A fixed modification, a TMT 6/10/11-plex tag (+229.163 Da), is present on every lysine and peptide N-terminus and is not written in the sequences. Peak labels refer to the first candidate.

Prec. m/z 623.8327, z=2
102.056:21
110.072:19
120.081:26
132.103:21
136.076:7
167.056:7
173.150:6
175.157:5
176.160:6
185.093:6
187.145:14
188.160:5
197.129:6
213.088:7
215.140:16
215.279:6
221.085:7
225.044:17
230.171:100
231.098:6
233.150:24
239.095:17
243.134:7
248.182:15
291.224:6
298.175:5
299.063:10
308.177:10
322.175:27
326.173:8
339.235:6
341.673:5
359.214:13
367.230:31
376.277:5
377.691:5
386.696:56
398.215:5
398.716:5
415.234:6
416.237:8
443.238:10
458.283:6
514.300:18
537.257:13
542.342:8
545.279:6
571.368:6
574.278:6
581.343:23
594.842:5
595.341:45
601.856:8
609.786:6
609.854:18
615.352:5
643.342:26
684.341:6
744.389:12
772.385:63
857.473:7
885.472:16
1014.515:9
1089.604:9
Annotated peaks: imm E = 102.056 | imm H = 110.072 | imm F = 120.081 | y1 = 132.103 | y2-H2O = 215.140 | tag ion = 230.171 | y2 = 233.150 | a1 = 339.235 | b1 = 367.230 | b4-H2O²⁺ = 377.691 | b4²⁺ = 386.696 | b5²⁺ = 443.238 | b2 = 514.300 | a3 = 615.352 | b3 = 643.342 | a4 = 744.389 | b4 = 772.385 | a5 = 857.473 | b5 = 885.472 | b6 = 1014.515
Peptide: HFEELETI
Conf.: 0.99
Modified residues: only the fixed ones | Elemental formula: C54[13C]4H88N11[15N]O18 | Theoretical neutral mass: 1245.6444 Da | Measured neutral mass: 1245.651 Da | Cleavage: one end was not made by the enzyme | Stretches of unproven order: none

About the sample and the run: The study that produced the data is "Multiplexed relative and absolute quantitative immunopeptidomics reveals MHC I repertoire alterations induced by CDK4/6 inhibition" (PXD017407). Material from Homo sapiens was analysed. Digestion protease: trypsin. Instrument: Q Exactive HF; fragmentation: HCD.